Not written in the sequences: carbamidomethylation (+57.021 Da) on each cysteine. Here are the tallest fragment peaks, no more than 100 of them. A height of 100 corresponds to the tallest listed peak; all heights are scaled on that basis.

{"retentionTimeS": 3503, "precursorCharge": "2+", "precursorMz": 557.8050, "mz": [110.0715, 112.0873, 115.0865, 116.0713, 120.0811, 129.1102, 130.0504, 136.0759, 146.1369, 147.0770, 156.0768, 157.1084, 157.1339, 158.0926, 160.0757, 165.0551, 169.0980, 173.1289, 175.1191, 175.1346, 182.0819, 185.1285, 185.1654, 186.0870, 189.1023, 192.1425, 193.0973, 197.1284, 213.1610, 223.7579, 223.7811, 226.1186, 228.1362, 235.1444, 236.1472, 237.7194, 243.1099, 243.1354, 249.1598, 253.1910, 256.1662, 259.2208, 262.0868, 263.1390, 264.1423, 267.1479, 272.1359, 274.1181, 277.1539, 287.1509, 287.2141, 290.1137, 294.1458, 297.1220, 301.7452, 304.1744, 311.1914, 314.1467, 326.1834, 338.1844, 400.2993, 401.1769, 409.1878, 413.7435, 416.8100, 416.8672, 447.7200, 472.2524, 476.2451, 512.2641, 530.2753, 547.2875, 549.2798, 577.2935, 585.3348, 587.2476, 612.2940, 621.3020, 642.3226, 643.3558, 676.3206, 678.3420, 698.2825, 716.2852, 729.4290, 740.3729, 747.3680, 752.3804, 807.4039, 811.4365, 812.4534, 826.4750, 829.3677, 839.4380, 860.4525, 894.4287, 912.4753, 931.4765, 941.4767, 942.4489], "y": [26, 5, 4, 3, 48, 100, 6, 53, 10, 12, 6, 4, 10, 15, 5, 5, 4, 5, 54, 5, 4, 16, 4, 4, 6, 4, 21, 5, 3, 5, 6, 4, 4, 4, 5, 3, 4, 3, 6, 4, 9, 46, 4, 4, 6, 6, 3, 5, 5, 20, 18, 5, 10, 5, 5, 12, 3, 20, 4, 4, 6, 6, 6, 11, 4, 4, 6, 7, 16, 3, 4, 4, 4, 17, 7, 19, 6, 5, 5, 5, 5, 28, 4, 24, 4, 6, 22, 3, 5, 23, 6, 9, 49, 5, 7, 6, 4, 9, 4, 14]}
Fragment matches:
175.1191	y(1)+ +R
472.2524	y(4)+ +PAE
585.3348	y(5)+ +L
304.1744	b(2)+ +FR
530.2753	b(4)+ +PE
643.3558	b(5)+ +L
811.4365	b(7)+ +PA
157.1084	y(1)-H2O+
158.0926	y(1)-NH3+
287.1509	b(2)-NH3+
512.2641	b(4)-H2O+
549.2798	precursor-NH3++
112.0873	imm(R-NH3)
120.0811	imm(F)
Proposed sequence: FRPELPAER
Confidence: 0.98
Runners-up: none
Molecular formula: C50H79N15O14; Calculated mass: 1113.5931 Da; Mass error: +2.1 ppm; Share of listed intensity explained: 20%; Bonds covered: 5 of 8; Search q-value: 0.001; Specificity: one end was not made by the enzyme; Order taken from the database: F1-R2, P3-E4, P6-A7

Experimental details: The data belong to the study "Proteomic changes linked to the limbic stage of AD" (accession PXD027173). Taxonomy: Homo sapiens. Sample conditions: material: brain tissue, entorhinal cortex; clinical group: Alzheimer's disease (Braak stage III-IV); extract: NAS-d3 chemical acetylation, unenriched peptides (global proteome and acetylome). Cleaved with trypsin. For these measurements the instrument was Q Exactive HF and fragmentation was done by HCD.